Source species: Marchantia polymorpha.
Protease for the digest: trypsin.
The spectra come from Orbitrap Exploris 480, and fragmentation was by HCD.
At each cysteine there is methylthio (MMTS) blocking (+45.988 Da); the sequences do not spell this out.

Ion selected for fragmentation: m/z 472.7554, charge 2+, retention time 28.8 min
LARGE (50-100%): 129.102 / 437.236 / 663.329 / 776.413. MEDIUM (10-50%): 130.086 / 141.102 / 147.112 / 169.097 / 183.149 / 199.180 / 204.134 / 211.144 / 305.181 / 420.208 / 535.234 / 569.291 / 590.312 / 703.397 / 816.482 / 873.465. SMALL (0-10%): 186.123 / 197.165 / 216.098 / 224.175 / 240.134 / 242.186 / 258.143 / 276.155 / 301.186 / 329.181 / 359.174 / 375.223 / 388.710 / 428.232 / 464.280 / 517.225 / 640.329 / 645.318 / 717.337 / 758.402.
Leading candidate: APIKDDTGK, probability 99%
Modified residues: none; Molecular formula: C40H69N11O15; Precursor mass error: -1.3 ppm; Explained intensity: 80%; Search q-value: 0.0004; Protein: non-specific serine/threonine protein kinase (AXG93_2587s1380, A0A176WSA1); Protein's organism: Marchantia polymorpha; Order taken from the database: none
Marked peaks:
mz,ion
129.102,y1-H2O
663.329,y6
437.236,y8 2+
776.413,y7
183.149,int(PI-CO)
169.097,b2
141.102,a2
147.112,y1
305.181,y3
535.234,y5
130.086,y1-NH3
873.465,y8
204.134,y2
211.144,int(PI)
420.208,y4
569.291,int(PIKDD)
640.329,b6
645.318,y6-H2O
517.225,y5-H2O
388.710,y7 2+
186.123,y2-H2O
242.186,int(IK)
758.402,y7-H2O
428.232,y8-H2O 2+